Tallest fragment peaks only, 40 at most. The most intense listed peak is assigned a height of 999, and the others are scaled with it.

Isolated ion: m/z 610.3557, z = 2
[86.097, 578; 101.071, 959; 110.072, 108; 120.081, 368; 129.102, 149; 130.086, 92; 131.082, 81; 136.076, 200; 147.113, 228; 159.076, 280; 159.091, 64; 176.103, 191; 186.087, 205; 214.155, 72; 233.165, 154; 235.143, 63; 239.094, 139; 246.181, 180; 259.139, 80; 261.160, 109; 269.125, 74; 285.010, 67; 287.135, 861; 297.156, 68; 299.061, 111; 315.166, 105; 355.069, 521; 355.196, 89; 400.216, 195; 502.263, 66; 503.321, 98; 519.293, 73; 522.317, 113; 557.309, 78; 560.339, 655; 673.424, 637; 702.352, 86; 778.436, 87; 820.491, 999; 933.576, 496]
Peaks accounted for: 86.097 -> L/I immonium, 101.071 -> Q immonium, 120.081 -> F immonium, 129.102 -> y(1)-H2O, 130.086 -> y(1)-NH3, 131.082 -> a(2), 147.113 -> y(1), 159.076 -> b(2), 186.087 -> internal GQ, 233.165 -> internal LF-CO, 246.181 -> y(2), 259.139 -> a(3), 261.160 -> internal LF, 269.125 -> b(3)-H2O, 287.135 -> b(3), 315.166 -> internal LGGS, 400.216 -> b(4), 503.321 -> y(5), 522.317 -> y(10)-H2O(2+), 560.339 -> y(6), 673.424 -> y(7), 820.491 -> y(8), 933.576 -> y(9)
Rank 1: TGQLFLGGSIVK (secure, 99%)
PTMs: none; Intensity explained: 79%; Protein match: Methanethiol oxidase (SELENBP1, Q13228); Taxon: Homo sapiens; Order not shown by the fragments: T1-G2, G8-I10

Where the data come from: The origin of the sample is Homo sapiens. Sample conditions: run type: fraction series; strain: Hep3B; material: cells; health: hepatocellular carcinoma; method: Q Exactive, data-dependent LC-MS/MS; fraction: fraction 14. Fragmentation mode: HCD.